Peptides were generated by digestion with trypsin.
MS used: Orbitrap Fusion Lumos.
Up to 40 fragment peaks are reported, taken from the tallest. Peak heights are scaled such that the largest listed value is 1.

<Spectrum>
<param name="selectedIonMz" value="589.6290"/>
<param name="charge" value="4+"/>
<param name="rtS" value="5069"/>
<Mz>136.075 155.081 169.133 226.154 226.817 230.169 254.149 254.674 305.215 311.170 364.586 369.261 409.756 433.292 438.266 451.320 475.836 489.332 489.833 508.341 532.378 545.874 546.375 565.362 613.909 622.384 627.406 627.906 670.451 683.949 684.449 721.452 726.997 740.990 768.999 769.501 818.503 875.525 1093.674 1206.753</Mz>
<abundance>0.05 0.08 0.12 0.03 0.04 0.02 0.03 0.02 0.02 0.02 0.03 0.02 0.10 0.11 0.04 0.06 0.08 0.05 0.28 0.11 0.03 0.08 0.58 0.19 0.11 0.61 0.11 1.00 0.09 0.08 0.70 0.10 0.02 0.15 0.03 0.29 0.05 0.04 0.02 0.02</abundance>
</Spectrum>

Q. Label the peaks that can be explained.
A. {"Y immonium": 136.075, "internal GP": 155.081, "internal GPV": 254.149, "y2 2+": 254.674, "intact tag": 305.215, "internal GPVG": 311.170, "b1 2+": 369.261, "y6 2+": 409.756, "b2 2+": 433.292, "y7 2+": 438.266, "y1": 451.320, "b3 2+": 489.833, "y2": 508.341, "b4 2+": 546.375, "y3": 565.362, "y4": 622.384, "b5 2+": 627.906, "b6 2+": 684.449, "y5": 721.452, "b7 2+": 740.990, "b8 2+": 769.501, "y6": 818.503, "y7": 875.525}

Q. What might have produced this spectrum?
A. (+304.21)-K(+304.21)QILYLLGPVGGGK(+304.21), very high, 99%

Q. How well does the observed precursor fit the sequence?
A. With a calculated m/z of 589.6291, the error comes to -0.1 ppm.

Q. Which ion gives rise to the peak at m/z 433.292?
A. m/z 433.292, ion b2 2+, the first 2 residues (KQ), charge 2+.

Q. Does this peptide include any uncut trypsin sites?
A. The count is 1, after K1.

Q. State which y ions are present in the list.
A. y1, y2, y3, y4, y5, y6 and y7.